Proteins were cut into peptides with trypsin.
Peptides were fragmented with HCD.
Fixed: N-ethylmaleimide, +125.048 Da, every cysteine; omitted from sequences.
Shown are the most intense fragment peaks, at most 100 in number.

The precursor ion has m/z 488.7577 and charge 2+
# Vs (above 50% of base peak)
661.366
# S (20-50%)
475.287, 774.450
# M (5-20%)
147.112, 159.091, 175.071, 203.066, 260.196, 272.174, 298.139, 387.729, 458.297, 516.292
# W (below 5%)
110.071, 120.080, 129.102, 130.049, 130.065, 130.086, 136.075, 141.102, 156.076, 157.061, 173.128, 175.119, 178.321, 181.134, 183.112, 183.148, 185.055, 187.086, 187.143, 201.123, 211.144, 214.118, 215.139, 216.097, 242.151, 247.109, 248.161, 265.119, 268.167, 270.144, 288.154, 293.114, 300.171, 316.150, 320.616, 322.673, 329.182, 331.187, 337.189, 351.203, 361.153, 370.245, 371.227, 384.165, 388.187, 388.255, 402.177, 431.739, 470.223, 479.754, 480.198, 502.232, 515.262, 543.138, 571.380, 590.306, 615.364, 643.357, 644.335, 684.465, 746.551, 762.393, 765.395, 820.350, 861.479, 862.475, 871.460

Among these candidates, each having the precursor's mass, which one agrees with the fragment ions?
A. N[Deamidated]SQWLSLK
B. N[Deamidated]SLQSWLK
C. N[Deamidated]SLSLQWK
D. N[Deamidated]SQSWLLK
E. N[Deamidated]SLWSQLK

(E)
b and y ions matched in the spectrum: 6 for A, 9 for B, 9 for C, 6 for D and 12 for E.

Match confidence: near certain
What each peak is:
  129.102 y1-H2O
  130.086 y1-NH3
  147.112 y1
  159.091 immonium W
  173.128 int(SL-CO)
  175.071 a2
  183.112 int(SL-H2O)
  185.055 b2-H2O
  201.123 int(SL)
  203.066 b2
  216.097 int(SQ)
  242.151 int(QL)
  260.196 y2
  272.174 int(LW-CO)
  288.154 a3
  298.139 b3-H2O
  300.171 int(LW)
  316.150 b3
  322.673 y5-NH3++
  329.182 int(SQL)
  331.187 y5++
  370.245 y3-H2O
  371.227 y3-NH3
  384.165 int(WSQ-H2O)
  387.729 y6++
  388.255 y3
  402.177 int(WSQ)
  475.287 y4
  479.754 precursor-H2O++
  502.232 b4
  515.262 int(LWSQ)
  643.357 y5-H2O
  644.335 y5-NH3
  661.366 y5
  774.450 y6
  861.479 y7